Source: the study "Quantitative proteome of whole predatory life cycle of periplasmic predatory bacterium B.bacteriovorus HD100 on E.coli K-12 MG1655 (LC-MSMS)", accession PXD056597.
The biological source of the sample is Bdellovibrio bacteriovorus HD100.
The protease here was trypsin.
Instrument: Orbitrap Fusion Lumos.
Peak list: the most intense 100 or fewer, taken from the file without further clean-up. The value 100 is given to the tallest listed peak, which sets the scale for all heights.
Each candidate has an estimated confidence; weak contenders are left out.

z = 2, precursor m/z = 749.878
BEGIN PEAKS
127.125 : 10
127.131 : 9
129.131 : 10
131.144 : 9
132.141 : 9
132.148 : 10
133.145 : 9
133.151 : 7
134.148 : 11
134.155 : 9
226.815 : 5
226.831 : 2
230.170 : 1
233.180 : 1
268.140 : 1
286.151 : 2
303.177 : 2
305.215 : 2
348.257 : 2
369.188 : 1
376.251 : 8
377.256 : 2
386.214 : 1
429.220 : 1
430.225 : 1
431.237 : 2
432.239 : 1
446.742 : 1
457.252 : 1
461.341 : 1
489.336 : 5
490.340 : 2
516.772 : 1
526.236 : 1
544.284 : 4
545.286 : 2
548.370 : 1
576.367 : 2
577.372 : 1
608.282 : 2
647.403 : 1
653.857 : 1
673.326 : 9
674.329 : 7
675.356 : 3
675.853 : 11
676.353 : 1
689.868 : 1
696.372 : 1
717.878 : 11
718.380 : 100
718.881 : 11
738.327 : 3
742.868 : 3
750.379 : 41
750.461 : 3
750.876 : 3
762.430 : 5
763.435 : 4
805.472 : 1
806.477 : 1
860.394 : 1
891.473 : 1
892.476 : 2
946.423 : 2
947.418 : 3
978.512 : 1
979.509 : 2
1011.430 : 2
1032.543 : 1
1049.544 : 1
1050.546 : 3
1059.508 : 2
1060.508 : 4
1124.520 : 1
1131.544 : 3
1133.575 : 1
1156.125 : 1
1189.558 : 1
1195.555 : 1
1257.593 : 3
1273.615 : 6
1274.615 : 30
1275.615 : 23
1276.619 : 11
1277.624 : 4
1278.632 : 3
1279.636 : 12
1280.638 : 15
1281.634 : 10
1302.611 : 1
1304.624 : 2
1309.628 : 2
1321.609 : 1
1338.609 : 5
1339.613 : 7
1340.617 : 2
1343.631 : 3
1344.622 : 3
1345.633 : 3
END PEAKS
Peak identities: y2 (303.177), y5 (608.282), b1 (376.251), b2 (489.336), b3 (576.367), b4 (647.403), b5 (762.430), b6 (891.473), b7 (978.512), b8 (1049.544), y2-NH3 (286.151), y3-CH4SO (386.214), y4-CH4SO (457.252), y5-CH4SO (544.284), y6-CH4SO (673.326), y9-CH4SO (946.423), y10-CH4SO (1059.508), a1 (348.257), a2 (461.341), a3 (548.370), parent-CH4SO^2 (717.878), tag ion (305.215), reporter (127.125), reporter (127.131), reporter (129.131), reporter (131.144), reporter (132.141), reporter (132.148), reporter (133.145), reporter (133.151), reporter (134.148), reporter (134.155), b1 iso1 (377.256), b2 iso1 (490.340), y5-CH4SO iso1 (545.286), b3 iso1 (577.372), y6-CH4SO iso1 (674.329), b5 iso1 (763.435), y9-CH4SO iso1 (947.418)
Peptide matches:
#1 (tmtpro)-AISADESAM(ox)QR (90%)
Molecular formula: C54[13C]7H104N16[15N]2O23S; Calculated monoisotopic mass: 1497.7418 Da; Share of listed intensity explained: 32%; Source protein: Serine protein kinase (prkA, Q6MR70); Protein's organism: Bdellovibrio bacteriovorus